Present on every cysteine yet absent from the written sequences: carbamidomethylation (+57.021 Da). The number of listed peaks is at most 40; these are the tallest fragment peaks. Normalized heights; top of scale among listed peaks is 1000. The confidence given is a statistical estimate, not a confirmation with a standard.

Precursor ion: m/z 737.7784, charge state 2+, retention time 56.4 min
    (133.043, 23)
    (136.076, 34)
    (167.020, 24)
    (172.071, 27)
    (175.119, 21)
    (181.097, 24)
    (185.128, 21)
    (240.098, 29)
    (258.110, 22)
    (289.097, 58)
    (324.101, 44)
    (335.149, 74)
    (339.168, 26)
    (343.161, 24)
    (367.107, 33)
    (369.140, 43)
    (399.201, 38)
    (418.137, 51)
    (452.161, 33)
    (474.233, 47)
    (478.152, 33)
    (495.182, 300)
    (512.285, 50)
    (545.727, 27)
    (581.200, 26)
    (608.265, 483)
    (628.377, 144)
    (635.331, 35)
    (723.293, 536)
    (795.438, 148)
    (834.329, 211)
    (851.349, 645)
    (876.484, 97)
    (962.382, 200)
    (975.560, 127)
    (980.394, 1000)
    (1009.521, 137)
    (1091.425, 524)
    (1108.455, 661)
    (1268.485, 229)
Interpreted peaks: y1 (175.119) | y2 (335.149) | y3 (495.182) | y4 (608.265) | y5 (723.293) | y6 (851.349) | y8 (1108.455) | y9 (1268.485) | b2 (367.107) | y3-NH3 (478.152) | y6-NH3 (834.329) | y8-NH3 (1091.425) | y8-H2O++ (545.727) | int(QE-H2O) (240.098) | int(QE) (258.110) | int(CQ) (289.097) | int(CQE) (418.137) | C(cam) immonium (133.043) | Y immonium (136.076)
Putative peptide: [Carbamyl]-YCQEQDLCCR
Posterior probability: 90%
Mods: carbamylation on the N-terminus; Protein: Tubulointerstitial nephritis antigen-like (TINAGL1, Q9GZM7); Protein positions: 47-56; Species: Homo sapiens; Measured neutral mass: 1473.542 Da; Stretches of unproven order: Q3-E4

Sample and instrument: The sample was obtained from Homo sapiens. Sample details: clinical group: ovarian cancer metastasis; extract: ECM enrichment, urea solubilization, trypsin digest. enzyme=trypsin. Data were collected on Q Exactive.